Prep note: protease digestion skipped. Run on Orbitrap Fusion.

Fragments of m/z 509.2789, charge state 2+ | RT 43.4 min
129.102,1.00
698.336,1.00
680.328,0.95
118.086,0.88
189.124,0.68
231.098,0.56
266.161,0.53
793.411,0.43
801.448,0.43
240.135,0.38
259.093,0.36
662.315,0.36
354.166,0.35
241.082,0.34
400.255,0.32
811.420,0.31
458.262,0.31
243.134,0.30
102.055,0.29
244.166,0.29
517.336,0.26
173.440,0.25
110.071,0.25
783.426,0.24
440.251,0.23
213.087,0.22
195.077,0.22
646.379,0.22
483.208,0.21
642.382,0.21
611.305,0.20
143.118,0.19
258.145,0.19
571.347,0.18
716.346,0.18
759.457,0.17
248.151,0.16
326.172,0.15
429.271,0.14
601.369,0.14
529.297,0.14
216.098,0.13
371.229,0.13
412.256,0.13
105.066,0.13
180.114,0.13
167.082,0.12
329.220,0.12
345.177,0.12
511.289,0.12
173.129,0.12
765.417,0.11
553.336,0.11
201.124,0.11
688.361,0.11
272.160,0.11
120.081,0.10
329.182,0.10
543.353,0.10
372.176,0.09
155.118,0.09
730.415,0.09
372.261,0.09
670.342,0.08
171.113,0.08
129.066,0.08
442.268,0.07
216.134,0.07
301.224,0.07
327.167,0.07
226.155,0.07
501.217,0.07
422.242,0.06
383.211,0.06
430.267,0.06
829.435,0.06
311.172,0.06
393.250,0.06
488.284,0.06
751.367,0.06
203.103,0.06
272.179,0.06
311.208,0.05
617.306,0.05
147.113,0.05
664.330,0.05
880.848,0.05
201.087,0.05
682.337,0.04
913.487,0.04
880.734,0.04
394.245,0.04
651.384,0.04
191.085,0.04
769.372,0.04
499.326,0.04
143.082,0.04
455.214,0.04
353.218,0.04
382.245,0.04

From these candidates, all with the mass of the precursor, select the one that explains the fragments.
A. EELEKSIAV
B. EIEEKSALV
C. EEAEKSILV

A, which is EELEKSIAV.

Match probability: 99%
Peak annotations:
  118.086 y1
  189.124 y2
  517.336 y5
  646.379 y6
  759.457 y7
  259.093 b2
  372.176 b3
  501.217 b4
  716.346 b6
  829.435 b7
  171.113 y2-H2O
  371.229 y4-H2O
  499.326 y5-H2O
  241.082 b2-H2O
  354.166 b3-H2O
  483.208 b4-H2O
  611.305 b5-H2O
  698.336 b6-H2O
  811.420 b7-H2O
  102.055 a1
  231.098 a2
  272.160 internal-SIA
  311.208 internal-KSI-H2O
  327.167 internal-EKS-H2O
  329.220 internal-KSI
  345.177 internal-EKS
  400.255 internal-KSIA
  458.262 internal-LEKS